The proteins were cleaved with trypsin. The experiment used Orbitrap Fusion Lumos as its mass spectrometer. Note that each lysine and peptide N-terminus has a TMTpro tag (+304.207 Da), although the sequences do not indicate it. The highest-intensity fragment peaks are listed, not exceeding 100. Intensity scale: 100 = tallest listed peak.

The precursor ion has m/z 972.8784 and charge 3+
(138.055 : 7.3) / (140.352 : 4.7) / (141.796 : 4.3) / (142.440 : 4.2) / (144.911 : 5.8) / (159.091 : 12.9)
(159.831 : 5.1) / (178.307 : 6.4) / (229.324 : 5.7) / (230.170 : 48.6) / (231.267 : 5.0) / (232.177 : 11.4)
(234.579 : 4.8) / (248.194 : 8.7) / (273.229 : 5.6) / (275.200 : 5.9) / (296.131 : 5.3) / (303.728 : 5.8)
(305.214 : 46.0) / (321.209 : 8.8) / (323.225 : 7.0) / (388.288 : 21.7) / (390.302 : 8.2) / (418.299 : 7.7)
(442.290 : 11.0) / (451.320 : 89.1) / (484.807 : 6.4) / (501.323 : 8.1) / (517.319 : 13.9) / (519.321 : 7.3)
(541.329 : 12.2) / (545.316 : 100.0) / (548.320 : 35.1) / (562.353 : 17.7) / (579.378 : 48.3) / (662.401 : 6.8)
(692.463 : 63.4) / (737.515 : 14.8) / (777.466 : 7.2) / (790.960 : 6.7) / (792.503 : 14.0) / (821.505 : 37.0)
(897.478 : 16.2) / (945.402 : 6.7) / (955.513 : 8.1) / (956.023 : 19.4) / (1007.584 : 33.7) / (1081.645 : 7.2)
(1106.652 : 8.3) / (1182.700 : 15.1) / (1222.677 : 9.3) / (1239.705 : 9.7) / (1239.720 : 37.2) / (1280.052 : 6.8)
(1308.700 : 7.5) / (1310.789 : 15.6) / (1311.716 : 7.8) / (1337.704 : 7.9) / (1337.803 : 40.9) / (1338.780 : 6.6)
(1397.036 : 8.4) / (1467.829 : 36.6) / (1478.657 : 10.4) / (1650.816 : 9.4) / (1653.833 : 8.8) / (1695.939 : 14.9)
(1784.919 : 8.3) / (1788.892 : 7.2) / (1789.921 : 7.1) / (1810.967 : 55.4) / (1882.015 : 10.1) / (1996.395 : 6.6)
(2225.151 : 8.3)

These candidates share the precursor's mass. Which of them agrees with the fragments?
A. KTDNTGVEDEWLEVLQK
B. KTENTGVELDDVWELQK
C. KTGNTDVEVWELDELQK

B.

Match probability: 0.99
What each peak is:
451.320: y1
579.378: y2
692.463: y3
821.505: y4
1007.584: y5
1106.652: y6
737.515: b1
1081.645: b4
541.329: b4^2
1182.700: b5
1239.720: b6
1338.780: b7
1467.829: b8
790.960: b9^2
1695.939: b10
1810.967: b11
955.513: b12^2
2225.151: b14
562.353: y2-17
545.316: y6-17^2
897.478: b11-17^2
1310.789: a7
159.091: immonium W
305.214: intact tag